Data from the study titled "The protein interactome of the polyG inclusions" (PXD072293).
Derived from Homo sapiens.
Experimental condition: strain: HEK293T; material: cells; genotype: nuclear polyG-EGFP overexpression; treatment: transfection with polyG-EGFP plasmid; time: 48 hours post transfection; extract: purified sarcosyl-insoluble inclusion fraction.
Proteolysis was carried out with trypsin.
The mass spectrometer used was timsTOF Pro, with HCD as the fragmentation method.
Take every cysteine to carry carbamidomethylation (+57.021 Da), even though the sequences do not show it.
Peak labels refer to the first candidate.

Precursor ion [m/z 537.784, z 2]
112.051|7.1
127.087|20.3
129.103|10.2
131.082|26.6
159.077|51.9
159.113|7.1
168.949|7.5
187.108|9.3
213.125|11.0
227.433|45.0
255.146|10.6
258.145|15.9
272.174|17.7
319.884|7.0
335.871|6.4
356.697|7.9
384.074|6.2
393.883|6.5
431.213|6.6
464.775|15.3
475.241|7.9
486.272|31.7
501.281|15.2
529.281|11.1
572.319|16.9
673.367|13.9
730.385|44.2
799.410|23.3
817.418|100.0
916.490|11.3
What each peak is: [(272.17, "y(2) +PR"), (501.28, "y(4) +TQ"), (572.32, "y(5) +A"), (673.37, "y(6) +T"), (730.39, "y(7) +G"), (817.42, "y(8) +S"), (916.49, "y(9) +V"), (159.08, "b(2) +SA"), (258.15, "b(3) +V"), (255.15, "y(2)-NH3"), (356.70, "y(7)-H2O^2+"), (799.41, "y(8)-H2O"), (131.08, "a(2)"), (529.28, "precursor-NH3^2+"), (159.11, "internal VS-CO"), (187.11, "internal VS")]
Putative IDs:
  SAVSGTATQPR (0.99)
PTMs: none
Bond coverage: 7 of 10
Source protein: Lysine-specific demethylase 4D (KDM4D, Q6B0I6)
Position in protein: 409-419
Protein's organism: Homo sapiens
Neutral mass: 1073.553 Da
Residues whose order the peaks leave open: S1-A2, T8-Q9, P10-R11